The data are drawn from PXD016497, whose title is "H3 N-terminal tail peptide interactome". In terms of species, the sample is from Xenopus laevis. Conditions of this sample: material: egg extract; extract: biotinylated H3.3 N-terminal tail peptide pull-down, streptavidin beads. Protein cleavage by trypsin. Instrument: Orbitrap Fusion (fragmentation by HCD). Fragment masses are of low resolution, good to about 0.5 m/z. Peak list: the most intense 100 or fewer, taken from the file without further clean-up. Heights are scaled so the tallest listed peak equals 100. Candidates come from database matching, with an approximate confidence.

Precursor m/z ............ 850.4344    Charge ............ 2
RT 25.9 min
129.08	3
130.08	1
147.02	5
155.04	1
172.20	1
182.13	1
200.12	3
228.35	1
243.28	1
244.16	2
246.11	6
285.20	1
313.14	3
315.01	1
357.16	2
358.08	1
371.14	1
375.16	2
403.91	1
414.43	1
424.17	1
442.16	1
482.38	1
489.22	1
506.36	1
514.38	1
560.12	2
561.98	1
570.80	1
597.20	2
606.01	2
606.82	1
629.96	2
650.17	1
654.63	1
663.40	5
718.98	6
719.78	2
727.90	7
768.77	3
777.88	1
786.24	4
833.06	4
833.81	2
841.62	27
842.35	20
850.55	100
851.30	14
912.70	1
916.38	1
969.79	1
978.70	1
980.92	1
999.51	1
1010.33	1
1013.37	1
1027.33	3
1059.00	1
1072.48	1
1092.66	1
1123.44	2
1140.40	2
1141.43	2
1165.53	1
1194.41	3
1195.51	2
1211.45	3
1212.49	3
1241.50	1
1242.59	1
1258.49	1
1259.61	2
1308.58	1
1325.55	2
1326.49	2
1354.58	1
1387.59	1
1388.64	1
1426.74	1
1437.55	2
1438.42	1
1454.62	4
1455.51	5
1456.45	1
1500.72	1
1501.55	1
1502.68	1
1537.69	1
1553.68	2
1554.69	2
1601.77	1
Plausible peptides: {"QALEGERNELANEVK": "99%"}
Mass error: +0.3 ppm
Explained intensity: 44%
Bonds covered: 12 of 14
Labelled peaks: 129.08 -> y1-H2O, 147.02 -> y1, 182.13 -> b2-H2O, 200.12 -> b2, 246.11 -> y2, 285.20 -> a3, 313.14 -> b3, 357.16 -> y3-H2O, 375.16 -> y3, 424.17 -> b4-H2O, 442.16 -> b4, 489.22 -> y4, 560.12 -> y5, 629.96 -> y11++, 663.40 -> b12++, 718.98 -> b13-H2O++, 727.90 -> b13++, 786.24 -> y14++, 841.62 -> precursor-H2O++, 842.35 -> precursor-NH3++, 916.38 -> y8, 1010.33 -> b9-NH3, 1027.33 -> b9, 1072.48 -> y9, 1123.44 -> b10-NH3, 1140.40 -> b10, 1141.43 -> b10 M+1, 1194.41 -> b11-NH3, 1195.51 -> b11-NH3 M+1, 1211.45 -> b11, 1241.50 -> y11-NH3, 1258.49 -> y11, 1308.58 -> b12-NH3, 1325.55 -> b12, 1326.49 -> b12 M+1, 1387.59 -> y12, 1388.64 -> y12 M+1, 1437.55 -> b13-NH3, 1438.42 -> b13-NH3 M+1, 1454.62 -> b13, 1500.72 -> y13, 1501.55 -> y13 M+1